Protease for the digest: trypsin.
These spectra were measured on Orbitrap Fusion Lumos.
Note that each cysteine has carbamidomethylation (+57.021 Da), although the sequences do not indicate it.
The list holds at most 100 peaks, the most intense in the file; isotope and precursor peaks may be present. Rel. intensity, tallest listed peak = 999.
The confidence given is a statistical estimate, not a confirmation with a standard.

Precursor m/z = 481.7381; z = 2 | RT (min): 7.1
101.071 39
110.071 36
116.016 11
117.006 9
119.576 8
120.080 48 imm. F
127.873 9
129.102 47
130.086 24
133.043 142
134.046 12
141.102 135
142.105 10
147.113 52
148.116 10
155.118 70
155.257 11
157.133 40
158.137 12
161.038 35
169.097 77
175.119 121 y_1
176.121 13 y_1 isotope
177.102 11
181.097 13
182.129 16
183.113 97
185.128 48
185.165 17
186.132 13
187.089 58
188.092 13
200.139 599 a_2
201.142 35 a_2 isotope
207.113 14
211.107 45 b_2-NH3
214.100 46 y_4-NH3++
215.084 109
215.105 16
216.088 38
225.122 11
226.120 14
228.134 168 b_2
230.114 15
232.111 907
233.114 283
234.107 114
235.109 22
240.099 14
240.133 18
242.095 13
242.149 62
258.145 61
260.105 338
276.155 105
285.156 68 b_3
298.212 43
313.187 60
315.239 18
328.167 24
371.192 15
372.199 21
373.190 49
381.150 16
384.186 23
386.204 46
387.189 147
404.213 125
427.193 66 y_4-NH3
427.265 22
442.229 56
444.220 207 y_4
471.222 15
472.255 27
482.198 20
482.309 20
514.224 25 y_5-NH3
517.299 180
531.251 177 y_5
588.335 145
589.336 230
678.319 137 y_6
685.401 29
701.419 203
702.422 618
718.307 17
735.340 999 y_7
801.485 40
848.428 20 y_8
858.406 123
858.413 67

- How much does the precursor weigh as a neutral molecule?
  It is 961.462 Da, since (m/z − 1.00728) × 2 gives that value.

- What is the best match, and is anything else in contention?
  NLGFSPGDR
Assignment confidence: secure

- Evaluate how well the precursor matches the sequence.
  The expected m/z is 481.7381, making the error -0.1 ppm.